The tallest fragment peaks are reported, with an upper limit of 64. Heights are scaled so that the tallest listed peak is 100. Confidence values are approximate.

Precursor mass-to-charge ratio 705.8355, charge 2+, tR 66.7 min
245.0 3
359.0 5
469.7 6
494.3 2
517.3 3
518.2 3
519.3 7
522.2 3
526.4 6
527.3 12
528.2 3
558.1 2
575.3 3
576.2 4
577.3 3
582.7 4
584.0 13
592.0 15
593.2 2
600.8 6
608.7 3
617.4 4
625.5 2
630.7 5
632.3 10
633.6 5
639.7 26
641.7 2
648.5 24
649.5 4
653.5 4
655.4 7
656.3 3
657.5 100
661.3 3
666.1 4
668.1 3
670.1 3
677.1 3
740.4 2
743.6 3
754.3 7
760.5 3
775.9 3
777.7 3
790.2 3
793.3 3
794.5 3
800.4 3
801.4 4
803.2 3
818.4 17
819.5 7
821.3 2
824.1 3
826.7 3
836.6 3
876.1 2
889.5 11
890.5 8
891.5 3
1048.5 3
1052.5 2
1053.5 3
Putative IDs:
* DENYAWLRKTD (confident)
PTMs: none
Calculated mass: 1409.6575 Da
Precursor error: -0.8 ppm
Share of listed intensity explained: 30%
Bonds covered: 8 of 10
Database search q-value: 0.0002
From protein: Phenylalanine--tRNA ligase beta subunit (frs1, O42849)
Location: 411-421
Precursor neutral mass: 1409.656 Da
Order not shown by the fragments: K9-D11
Peak labels:
* 519.3 = y4
* 632.3 = y5
* 818.4 = y6
* 889.5 = y7
* 1052.5 = y8
* 584.0 = y9++
* 648.5 = y10++
* 245.0 = b2
* 359.0 = b3
* 522.2 = b4
* 593.2 = b5
* 1048.5 = b8
* 800.4 = y6-H2O
* 801.4 = y6-NH3
* 576.2 = b5-NH3
* 819.5 = y6 iso1
* 890.5 = y7 iso1

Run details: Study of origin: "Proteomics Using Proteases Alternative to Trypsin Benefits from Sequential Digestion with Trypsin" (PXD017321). organism=Schizosaccharomyces pombe OY26. Sample conditions: strain: oy26; material: whole cell lysate; extract: in-gel digest with AspN. Protease used: Asp-N. The measurements used LTQ Orbitrap Elite as the mass spectrometer and CID for fragmentation. Fragments were measured at unit resolution, so match them within 0.5 m/z.